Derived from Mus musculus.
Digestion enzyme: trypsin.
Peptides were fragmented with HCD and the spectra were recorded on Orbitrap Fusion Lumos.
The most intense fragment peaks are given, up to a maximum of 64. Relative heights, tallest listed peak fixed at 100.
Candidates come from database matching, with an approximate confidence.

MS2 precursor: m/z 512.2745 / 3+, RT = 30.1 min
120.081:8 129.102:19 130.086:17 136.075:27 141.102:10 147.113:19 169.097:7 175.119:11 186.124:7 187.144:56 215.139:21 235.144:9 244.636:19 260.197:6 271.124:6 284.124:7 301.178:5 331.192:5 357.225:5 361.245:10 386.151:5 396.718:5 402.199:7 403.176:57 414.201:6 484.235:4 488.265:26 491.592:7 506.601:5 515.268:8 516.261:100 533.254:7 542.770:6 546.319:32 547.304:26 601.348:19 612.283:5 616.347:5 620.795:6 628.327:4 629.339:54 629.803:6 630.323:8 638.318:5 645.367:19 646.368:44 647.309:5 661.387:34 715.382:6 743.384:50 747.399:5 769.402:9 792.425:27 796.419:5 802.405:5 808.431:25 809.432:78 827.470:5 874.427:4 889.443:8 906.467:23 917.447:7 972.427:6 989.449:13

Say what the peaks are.
- 516.261: b4
- 403.176: b3
- 187.144: internal-TL-CO
- 629.339: b5
- 743.384: b6
- 661.387: y5
- 792.425: y6
- 488.265: a4
- 906.467: y7
- 215.139: internal-TL
- 601.348: a5
- 147.113: y1
- 129.102: y1-H2O
- 130.086: y1-NH3
- 989.449: b8
- 361.245: y3
- 889.443: y7-NH3
- 402.199: internal-DK[Carbamidomethyl]T
- 271.124: b2-NH3
- 629.803: b10-NH3++
- 972.427: b8-NH3
- 260.197: y2
- 506.601: p-NH3+++
- 396.718: y6++
- 386.151: b3-NH3
- 331.192: y5++
- 638.318: b10++
- 874.427: b7

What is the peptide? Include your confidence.
MRDILNMDK[Carbamidomethyl]TLK
Posterior probability: 90%

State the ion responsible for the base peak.
Peak m/z 516.261 -> b4: the first 4 residues (MRDI), charge 1+.

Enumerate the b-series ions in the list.
b3, b4, b5, b6, b7, b8 and b10.